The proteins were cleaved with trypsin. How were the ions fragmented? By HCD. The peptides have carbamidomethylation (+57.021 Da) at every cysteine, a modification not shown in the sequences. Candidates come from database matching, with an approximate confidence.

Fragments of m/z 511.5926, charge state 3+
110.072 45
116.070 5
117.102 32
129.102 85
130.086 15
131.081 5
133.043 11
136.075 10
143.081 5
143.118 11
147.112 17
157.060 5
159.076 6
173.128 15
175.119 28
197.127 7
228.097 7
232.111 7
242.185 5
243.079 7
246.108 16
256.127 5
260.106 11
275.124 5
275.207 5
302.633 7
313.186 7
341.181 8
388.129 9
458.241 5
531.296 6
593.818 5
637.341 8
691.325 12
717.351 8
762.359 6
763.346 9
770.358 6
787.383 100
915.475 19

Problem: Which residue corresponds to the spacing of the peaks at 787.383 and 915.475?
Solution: For a gap of 128.092, the match is lysine (K), with residue mass 128.095.

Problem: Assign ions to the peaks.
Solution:
ion	m/z
y1	175.119
y6	787.383
y7	915.475
y7 2+	458.241
y10 2+	593.818
y11 2+	637.341
y12 2+	717.351
b2	260.106
y6-NH3	770.358
a2	232.111
internal GT-CO	131.081
internal GT	159.076
internal SGT-H2O	228.097
internal IK	242.185
internal SGT	246.108
immonium H	110.072
immonium C(cam)	133.043
immonium Y	136.075

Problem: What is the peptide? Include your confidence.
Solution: VCSGTIKPTNYHR - 99%

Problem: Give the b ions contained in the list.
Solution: b2.

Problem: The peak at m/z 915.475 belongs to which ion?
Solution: For m/z 915.475, the assignment is y7: the last 7 residues (KPTNYHR), charge 1+.